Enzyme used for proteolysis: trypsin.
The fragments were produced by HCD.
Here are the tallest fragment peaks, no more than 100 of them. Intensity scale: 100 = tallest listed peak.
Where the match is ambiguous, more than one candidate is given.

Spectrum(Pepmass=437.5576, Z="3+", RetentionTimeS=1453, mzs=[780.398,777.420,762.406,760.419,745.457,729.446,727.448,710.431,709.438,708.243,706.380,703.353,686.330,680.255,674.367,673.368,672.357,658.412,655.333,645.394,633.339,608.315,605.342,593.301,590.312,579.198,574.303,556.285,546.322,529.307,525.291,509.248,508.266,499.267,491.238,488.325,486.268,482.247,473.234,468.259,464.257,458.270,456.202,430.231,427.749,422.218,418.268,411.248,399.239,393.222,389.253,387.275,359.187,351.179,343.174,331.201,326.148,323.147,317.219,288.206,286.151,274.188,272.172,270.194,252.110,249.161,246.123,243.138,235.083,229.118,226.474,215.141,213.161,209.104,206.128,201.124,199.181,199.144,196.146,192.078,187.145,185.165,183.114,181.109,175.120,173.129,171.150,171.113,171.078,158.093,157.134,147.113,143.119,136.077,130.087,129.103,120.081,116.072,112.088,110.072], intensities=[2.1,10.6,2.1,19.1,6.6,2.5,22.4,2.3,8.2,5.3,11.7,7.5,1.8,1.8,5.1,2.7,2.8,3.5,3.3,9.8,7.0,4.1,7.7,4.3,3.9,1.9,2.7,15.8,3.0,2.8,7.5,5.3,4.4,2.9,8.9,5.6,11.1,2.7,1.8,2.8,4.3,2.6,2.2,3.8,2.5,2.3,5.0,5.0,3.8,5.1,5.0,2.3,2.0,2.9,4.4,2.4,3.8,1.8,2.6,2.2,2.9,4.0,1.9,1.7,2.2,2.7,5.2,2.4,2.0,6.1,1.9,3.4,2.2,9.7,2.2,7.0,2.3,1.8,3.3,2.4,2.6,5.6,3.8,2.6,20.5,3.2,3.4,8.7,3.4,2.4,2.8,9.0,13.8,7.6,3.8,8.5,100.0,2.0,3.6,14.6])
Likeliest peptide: AHGGVSVFGGVGE[Dehydrated]R
Match probability: 0.90
Molecular formula: C57H87N19O17
Monoisotopic mass: 1309.6527 Da
Precursor mass error: -1.3 ppm
Matched intensity: 39%
Neutral mass: 1309.651 Da
Ion assignments: 110.07 is imm(H) | 112.09 is imm(R-NH3) | 120.08 is imm(F) | 158.09 is y1-NH3 | 175.12 is y1 | 181.11 is a2 | 209.10 is b2 | 246.12 is b6-H2O 2+ | 252.11 is internal HGG | 286.15 is y2 | 323.15 is b4 | 326.15 is y3-NH3 | 343.17 is y3 | 351.18 is internal HGGV | 422.22 is b5 | 491.24 is b6-H2O | 499.27 is y5 | 509.25 is b6 | 556.29 is y6 | 590.31 is b7-H2O | 608.32 is b7 | 686.33 is y7-NH3 | 703.35 is y7